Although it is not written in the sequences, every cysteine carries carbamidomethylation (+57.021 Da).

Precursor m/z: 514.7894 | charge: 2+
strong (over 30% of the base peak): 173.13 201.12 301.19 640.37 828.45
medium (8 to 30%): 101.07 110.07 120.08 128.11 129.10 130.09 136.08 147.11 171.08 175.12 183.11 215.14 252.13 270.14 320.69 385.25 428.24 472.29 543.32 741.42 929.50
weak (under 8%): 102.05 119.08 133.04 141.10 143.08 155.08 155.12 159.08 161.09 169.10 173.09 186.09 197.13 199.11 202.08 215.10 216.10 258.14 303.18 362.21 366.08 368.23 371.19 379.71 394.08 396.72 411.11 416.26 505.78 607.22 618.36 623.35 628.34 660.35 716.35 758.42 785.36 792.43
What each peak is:
175.12: y1 +R
385.25: y3 +PL
472.29: y4 +S
543.32: y5 +A
640.37: y6 +P
320.69: y6 2+
741.42: y7 +T
828.45: y8 +S
929.50: y9 +T
201.12: b2 +VT
368.23: y3-NH3
623.35: y6-NH3
362.21: y7-H2O 2+
183.11: b2-H2O
270.14: b3-H2O
371.19: b4-H2O
173.13: a2
505.78: prec-H2O 2+
141.10: internal-PA-CO
159.08: internal-AS
169.10: internal-PA
199.11: internal-TP
Likeliest peptide: VTSTPASPLR
Est. probability: 99%
Mods: none
Monoisotopic mass: 1027.5662 Da
Precursor mass error: -1.9 ppm
Matched intensity: 51%
Observed mass: 1027.564 Da
Residues the ladder does not order: P8-L9

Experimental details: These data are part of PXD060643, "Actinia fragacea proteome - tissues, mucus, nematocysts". This sample is of Actinia fragacea origin. Sample details: extract: SDT buffer protein extract, trypsin digest. Protease for the digest: trypsin. Mass spectrometer Q Exactive HF, fragmentation HCD.